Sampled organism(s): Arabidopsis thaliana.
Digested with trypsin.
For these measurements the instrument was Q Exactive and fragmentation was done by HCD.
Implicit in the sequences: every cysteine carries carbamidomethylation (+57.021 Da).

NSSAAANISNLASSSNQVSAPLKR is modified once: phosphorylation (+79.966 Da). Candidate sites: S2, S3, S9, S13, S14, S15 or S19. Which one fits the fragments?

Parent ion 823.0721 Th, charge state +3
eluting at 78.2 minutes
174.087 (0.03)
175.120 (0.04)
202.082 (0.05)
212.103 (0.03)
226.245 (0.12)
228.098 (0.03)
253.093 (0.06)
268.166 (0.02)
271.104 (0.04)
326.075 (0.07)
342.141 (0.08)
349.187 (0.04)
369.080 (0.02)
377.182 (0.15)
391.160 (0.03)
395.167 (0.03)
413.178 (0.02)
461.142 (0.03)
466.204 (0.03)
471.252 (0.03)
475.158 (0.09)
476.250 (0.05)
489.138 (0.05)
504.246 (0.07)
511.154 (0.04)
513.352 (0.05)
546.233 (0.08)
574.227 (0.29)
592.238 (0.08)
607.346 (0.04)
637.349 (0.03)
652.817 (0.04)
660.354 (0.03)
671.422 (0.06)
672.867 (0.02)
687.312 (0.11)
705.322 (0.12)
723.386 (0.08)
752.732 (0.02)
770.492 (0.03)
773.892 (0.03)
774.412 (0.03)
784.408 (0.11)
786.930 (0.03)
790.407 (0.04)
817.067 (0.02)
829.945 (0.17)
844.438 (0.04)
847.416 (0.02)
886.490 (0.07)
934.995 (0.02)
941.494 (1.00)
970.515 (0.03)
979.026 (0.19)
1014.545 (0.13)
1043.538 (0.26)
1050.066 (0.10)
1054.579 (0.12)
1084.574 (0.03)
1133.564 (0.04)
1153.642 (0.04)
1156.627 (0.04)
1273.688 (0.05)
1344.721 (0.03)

b_2+ at 202.082 and y_22++ at 1133.564: consistent with S3, not with S2. Localization to S3 is in line with y_16++ at 829.945, y_19++ at 979.026 and y_20++ at 1014.545; localization to S9 is not. For y_16++ at 829.945, y_19++ at 979.026 and y_20++ at 1014.545, S3 gives a match and placement on S13 gives none. The peptide is NSS[+79.9663]AAANISNLASSSNQVSAPLKR; the site is S3.

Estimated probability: 98%
Fragment ions:
- a_2+, 174.087
- y_1+, 175.120
- b_2+, 202.082
- b_3-H3PO4+, 271.104
- int SS[+79.9663]A, 326.075
- b_4-H3PO4+, 342.141
- b_3+, 369.080
- b_5-H3PO4+, 413.178
- b_5+, 511.154
- y_4+, 513.352
- y_12++, 637.349
- y_6+, 671.422
- y_13++, 672.867
- y_7+, 770.492
- parent-H3PO4+++, 790.407
- parent-H2O+++, 817.067
- y_16++, 829.945
- y_17++, 886.490
- y_18-NH3++, 934.995
- y_19-NH3++, 970.515
- y_19++, 979.026
- y_20++, 1014.545
- y_21++, 1050.066
- y_22-H3PO4++, 1084.574
- y_22++, 1133.564
- y_12+, 1273.688
- y_13+, 1344.721